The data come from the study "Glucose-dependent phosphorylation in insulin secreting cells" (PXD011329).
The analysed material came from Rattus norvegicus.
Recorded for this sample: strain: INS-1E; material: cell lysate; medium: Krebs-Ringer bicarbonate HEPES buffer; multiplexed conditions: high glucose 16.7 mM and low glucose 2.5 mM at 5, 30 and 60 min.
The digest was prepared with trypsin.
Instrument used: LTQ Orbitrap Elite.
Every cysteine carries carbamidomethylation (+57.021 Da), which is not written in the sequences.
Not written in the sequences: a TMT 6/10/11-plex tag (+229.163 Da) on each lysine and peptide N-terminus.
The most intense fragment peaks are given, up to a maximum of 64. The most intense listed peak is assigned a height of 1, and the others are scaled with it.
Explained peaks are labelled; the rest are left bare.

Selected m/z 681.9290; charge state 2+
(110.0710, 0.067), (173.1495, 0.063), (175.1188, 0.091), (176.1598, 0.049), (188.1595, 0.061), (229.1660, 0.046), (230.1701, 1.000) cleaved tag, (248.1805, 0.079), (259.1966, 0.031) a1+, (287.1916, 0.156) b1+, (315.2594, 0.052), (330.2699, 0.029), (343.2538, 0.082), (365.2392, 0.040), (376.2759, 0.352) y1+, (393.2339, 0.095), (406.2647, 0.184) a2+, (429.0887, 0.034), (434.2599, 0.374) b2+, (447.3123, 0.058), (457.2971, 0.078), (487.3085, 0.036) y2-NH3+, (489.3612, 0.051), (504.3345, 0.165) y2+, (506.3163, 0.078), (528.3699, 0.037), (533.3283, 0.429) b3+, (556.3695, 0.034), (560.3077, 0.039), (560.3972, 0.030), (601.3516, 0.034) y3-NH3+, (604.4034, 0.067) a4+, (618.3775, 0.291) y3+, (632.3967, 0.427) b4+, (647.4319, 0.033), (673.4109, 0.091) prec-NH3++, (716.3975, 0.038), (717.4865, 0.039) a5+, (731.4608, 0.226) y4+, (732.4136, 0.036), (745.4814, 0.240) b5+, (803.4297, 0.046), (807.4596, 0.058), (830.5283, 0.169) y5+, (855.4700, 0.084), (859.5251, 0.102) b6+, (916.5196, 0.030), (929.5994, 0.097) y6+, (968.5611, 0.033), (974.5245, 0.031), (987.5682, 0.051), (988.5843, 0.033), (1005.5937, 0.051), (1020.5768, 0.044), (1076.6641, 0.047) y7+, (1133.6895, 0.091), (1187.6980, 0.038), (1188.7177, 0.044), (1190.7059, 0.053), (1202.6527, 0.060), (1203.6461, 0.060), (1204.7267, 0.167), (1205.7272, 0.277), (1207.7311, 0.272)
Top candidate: GFVVINQK
Conf.: secure
Other candidates: -
PTMs: only the fixed ones
Calculated monoisotopic mass: 1361.8437 Da
Mass error: -0.2 ppm
Bonds covered: 7 of 7
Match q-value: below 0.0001
Neutral mass: 1361.843 Da